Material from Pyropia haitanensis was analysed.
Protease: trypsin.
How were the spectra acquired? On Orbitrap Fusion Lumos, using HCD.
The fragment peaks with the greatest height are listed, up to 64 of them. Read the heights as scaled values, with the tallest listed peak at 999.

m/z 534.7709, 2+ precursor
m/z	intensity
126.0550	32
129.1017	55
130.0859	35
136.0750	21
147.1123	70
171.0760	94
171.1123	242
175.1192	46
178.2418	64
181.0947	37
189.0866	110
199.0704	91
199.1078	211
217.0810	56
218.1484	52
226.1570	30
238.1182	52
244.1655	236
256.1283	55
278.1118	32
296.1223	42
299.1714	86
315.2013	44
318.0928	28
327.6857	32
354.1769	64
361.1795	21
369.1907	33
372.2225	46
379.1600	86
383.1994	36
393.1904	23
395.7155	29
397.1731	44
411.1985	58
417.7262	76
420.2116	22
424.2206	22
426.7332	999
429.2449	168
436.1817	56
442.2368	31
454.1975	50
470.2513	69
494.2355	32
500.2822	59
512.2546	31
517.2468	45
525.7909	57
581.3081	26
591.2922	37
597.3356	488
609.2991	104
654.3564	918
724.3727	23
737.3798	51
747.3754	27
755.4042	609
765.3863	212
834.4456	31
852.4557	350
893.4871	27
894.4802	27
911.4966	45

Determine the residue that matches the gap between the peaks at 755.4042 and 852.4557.
With a residue mass of 97.0528, proline (P) matches the gap of 97.0515.

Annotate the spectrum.
147.11 -> y1; 244.17 -> y2; 315.20 -> y3; 372.22 -> y4; 429.24 -> y5; 500.28 -> y6; 597.34 -> y7; 299.17 -> y7++; 654.36 -> y8; 327.69 -> y8++; 755.40 -> y9; 852.46 -> y10; 426.73 -> y10++; 470.25 -> y11++; 217.08 -> b2; 129.10 -> y1-H2O; 130.09 -> y1-NH3; 226.16 -> y2-H2O; 834.45 -> y10-H2O; 417.73 -> y10-H2O++; 199.07 -> b2-H2O; 296.12 -> b3-H2O; 397.17 -> b4-H2O; 454.20 -> b5-H2O; 189.09 -> a2; 171.11 -> int(PT-CO); 199.11 -> int(PT); 238.12 -> int(PTG-H2O); 256.13 -> int(PTG); 354.18 -> int(PAGGA); 424.22 -> int(PTGPA)

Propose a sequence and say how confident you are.
* ESPTGPAGGAPK	99%

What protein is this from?
Uncharacterized protein (I4F81_006292, A0ACC3C0W0, Pyropia yezoensis), residues 128 to 139.

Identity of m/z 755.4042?
Ion y9 is the peak at m/z 755.4042: the last 9 residues (TGPAGGAPK), charge 1+.

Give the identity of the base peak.
Peak at m/z 426.7332, assigned y10++: the last 10 residues (PTGPAGGAPK), charge 2+.